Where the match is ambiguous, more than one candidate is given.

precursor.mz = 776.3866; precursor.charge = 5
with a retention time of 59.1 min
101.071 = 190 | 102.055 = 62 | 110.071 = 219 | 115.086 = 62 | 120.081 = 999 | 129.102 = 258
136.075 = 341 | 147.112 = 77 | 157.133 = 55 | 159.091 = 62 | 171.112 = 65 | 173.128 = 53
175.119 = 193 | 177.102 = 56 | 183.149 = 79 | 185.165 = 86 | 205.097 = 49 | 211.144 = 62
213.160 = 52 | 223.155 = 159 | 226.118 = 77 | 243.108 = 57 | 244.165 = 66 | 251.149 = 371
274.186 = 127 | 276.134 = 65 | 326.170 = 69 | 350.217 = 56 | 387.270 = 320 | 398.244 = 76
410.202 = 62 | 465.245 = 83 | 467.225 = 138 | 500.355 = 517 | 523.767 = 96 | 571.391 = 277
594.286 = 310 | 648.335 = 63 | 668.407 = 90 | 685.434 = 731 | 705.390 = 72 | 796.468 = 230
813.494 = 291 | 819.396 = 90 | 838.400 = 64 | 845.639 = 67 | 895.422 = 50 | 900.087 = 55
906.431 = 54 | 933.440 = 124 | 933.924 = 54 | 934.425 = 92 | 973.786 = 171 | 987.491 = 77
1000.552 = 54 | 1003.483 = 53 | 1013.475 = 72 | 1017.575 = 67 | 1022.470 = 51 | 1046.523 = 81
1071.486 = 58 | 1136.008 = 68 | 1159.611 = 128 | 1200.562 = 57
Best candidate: HLVDEPQNLIKQNC[+119.0041]DQFEKLGEYGFQNALIVR (85%)
PTMs: cysteinylation on C14 | Elemental formula: C170H265N47O53S2 | Error: +1.0 ppm | Share of listed intensity explained: 81% | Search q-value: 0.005 | Organism: Bos taurus | Residues whose order the peaks leave open: H1-L2, P6-Q7, K11-D15, Q16-F17, K19-E22, G24-F25
Peak annotations:
m/z 175.119: y1+
m/z 274.186: y2+
m/z 387.270: y3+
m/z 500.355: y4+
m/z 571.391: y5+
m/z 685.434: y6+
m/z 813.494: y7+
m/z 1017.575: y9+
m/z 251.149: b2+
m/z 350.217: b3+
m/z 465.245: b4+
m/z 594.286: b5+
m/z 819.396: b7+
m/z 410.202: b7++
m/z 933.440: b8+
m/z 467.225: b8++
m/z 1046.523: b9+
m/z 523.767: b9++
m/z 1159.611: b10+
m/z 933.924: b15++
m/z 1071.486: b17++
m/z 1136.008: b18++
m/z 900.087: b22+++
m/z 1022.470: b25+++
m/z 668.407: y6-NH3+
m/z 796.468: y7-NH3+
m/z 1000.552: y9-NH3+
m/z 223.155: a2+
m/z 171.112: LG internal
m/z 177.102: GF-CO internal
m/z 185.165: LV-CO internal
m/z 205.097: GF internal
m/z 213.160: LV internal
m/z 226.118: PQ internal
m/z 243.108: QN internal
m/z 276.134: QF internal
m/z 101.071: imm(Q)
m/z 102.055: imm(E)
m/z 110.071: imm(H)
m/z 120.081: imm(F)
m/z 136.075: imm(Y)
m/z 934.425: b15++ M+1

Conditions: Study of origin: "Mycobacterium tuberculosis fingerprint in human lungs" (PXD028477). Species in the dataset: Homo sapiens and Mycobacterium tuberculosis H37Rv. Conditions of this sample: material: exhaled breath condensate; extract: total protein, trypsin digest. The proteins had been digested by trypsin. Instrument: Q Exactive HF-X.